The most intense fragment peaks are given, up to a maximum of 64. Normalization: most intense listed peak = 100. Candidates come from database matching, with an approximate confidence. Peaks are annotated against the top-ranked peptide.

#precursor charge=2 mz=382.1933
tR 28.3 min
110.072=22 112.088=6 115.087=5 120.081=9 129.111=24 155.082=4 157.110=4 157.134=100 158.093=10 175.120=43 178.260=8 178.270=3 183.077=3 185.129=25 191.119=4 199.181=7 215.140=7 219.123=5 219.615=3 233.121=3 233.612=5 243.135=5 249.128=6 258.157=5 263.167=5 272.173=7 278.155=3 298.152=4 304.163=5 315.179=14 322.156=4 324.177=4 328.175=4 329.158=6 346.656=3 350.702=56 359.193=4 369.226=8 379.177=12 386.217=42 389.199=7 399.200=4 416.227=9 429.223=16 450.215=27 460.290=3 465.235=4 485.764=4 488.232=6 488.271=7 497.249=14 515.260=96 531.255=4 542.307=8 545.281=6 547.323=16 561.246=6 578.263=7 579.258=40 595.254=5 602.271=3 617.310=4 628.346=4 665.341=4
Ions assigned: 175.120 [y1], 322.156 [y2], 379.177 [y3], 450.215 [y4], 579.258 [y5], 185.129 [b2], 157.110 [y1-H2O], 158.093 [y1-NH3], 258.157 [y2-CH4SO], 315.179 [y3-CH4SO], 386.217 [y4-CH4SO], 515.260 [y5-CH4SO], 561.246 [y5-H2O], 628.346 [y6-CH4SO], 157.134 [a2], 112.088 [R-NH3 immonium]
Best match: ALEAGM(+15.99)R (0.99)
Modified residues: oxidation on M6
Calculated monoisotopic mass: 762.3694 Da
Precursor mass error: +3.4 ppm
Share of listed intensity explained: 55%
Backbone bonds with an ion: 5 of 6
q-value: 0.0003
Protein: 3-deoxy-manno-octulosonate cytidylyltransferase (kdsB, Q2KDX9)

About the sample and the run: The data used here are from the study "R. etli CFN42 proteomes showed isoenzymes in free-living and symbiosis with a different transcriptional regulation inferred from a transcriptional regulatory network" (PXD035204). Organism of origin: Rhizobium etli CFN 42. Recorded for this sample: strain: CFN42; material: bacteroids from root nodules; setting: symbiosis with Phaseolus vulgaris; time: 18 days post-inoculation. Digestion was done with trypsin. Precursors were fragmented using HCD; instrument: LTQ.